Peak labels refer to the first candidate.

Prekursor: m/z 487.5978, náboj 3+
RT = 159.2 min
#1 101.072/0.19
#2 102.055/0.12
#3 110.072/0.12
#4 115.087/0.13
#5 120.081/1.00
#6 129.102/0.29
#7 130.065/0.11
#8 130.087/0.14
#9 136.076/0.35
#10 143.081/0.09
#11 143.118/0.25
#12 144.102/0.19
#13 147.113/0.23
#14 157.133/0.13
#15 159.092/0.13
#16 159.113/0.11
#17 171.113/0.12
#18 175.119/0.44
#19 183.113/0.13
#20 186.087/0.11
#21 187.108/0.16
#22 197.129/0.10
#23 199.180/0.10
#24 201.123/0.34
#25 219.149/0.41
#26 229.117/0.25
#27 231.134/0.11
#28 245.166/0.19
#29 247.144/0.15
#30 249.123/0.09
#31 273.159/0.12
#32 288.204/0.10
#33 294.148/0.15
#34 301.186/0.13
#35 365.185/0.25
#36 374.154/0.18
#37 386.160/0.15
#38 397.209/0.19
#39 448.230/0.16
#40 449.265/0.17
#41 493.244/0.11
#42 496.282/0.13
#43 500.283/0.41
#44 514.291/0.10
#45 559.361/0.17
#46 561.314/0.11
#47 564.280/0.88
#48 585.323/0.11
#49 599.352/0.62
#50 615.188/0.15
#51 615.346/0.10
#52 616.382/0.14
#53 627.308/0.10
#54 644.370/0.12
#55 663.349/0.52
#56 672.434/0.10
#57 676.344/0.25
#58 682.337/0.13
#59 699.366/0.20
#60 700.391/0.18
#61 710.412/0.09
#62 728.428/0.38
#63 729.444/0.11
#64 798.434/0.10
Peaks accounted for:
564.28  y5
599.35  y6-CH4SO
663.35  y6
500.28  y5-CH4SO
201.12  a2
129.10  y1-H2O
365.19  y3
229.12  b2
147.11  y1
699.37  b7
397.21  b4-H2O
101.07  imm(Q)
294.15  y2
130.09  y1-NH3
682.34  b7-NH3
301.19  y3-CH4SO
585.32  b6
493.24  y4
514.29  b5
798.43  b8
Putative peptide: LDVSVANVVAQAM[+15.9949]K
Reliability: 99%
Modified residues: oxidation on M13; Molecular formula: C62H109N17O21S; Calculated mass: 1459.7705 Da; Share of listed intensity explained: 41%; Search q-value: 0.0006; Order taken from the database: L1-D2, V3-V5

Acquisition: The sample: organism: Synechococcus; treatment: cyanophage infection. Protease: trypsin. Spectra were recorded on Q Exactive using HCD fragmentation.